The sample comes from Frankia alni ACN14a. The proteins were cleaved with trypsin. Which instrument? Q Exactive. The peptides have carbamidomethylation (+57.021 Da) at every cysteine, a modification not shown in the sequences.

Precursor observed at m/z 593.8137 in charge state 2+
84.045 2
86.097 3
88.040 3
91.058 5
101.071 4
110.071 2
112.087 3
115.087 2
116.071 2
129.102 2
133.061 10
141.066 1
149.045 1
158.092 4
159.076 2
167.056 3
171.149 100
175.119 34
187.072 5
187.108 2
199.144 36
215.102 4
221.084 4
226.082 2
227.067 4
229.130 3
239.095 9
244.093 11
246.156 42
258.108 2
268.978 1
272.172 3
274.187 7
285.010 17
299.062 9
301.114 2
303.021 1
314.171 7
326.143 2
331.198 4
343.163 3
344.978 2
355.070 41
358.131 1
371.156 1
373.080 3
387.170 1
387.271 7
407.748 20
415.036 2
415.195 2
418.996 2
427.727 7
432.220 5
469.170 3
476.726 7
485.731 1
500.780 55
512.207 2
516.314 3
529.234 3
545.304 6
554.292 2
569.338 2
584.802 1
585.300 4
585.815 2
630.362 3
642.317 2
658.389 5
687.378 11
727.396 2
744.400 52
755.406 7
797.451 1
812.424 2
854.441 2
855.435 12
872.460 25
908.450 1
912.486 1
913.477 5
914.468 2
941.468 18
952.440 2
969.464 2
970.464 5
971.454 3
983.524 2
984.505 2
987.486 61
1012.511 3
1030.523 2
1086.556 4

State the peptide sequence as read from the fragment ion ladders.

The uncharged mass of the precursor at m/z 593.8137 (2+) is 1185.613 Da.

y-ion ladder, read starting at the C-terminus, from H2O plus a proton (19.018):
y1 175.119: +156.101 = R
y2 246.156: +71.037 = A
y? 432.220: +186.064 = a gap, perhaps W, or A + D, or E + G
y? 545.304: +113.084 = L/I
y? 658.389: +113.085 = L/I
Whole peptide (MH+) minus the last y ion: 528.23 = unidentified residues

We read the b series from the N-terminus, starting from a proton (1.007):
b? 187.072: +186.065 = a gap, perhaps W, or A + D, or E + G
b? 258.108: +71.036 = A
b? 529.234: +271.126 = a gap, perhaps D + R
b? 642.317: +113.083 = L/I
b? 755.406: +113.089 = L/I
b? 812.424: +57.018 = G
b? 941.468: +129.044 = E
b? 1012.511: +71.043 = A
Remaining mass between the last b ion and MH+ - H2O: 156.10 = R

Result: [186.065]A[271.126]LLGEAR, incomplete where a mass is shown. L = Leu or Ile.

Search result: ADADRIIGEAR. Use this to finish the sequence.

186.065: AD, 186.064 by calculation
271.126: DR, 271.128 by calculation
Its calculated mass is 1185.610 Da, and the precursor gives 1185.613.

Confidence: 99%
Fragment ions:
y9^2 500.780
y2 246.156
y1 175.119
y7^2 407.748
b9 941.468
b7 755.406
y5 545.304
y4 432.220
b2 187.072
a9 913.477
y6 658.389
y1-17 158.092
p-17^2 585.300
imm. R-17 112.087
y2-17 229.130
imm. L/I 86.097
b10 1012.511
imm. D 88.040
b5 529.234
a2 159.076
imm. E-18 84.045
a10 984.505
y9-17 983.524
b6 642.317
b5-17 512.207
b8 812.424
b3 258.108
y4-17 415.195
p-18^2 584.802
y8-17 912.486
Probably mixed in: VVDQGGNELVR (2+, m/z 593.31): b2 199.144, y2 274.187, b3 314.171, y3 387.271, y4 516.314, y5 630.362, y6 687.378, y7 744.400, y8 872.460, y9 987.486, y10 1086.556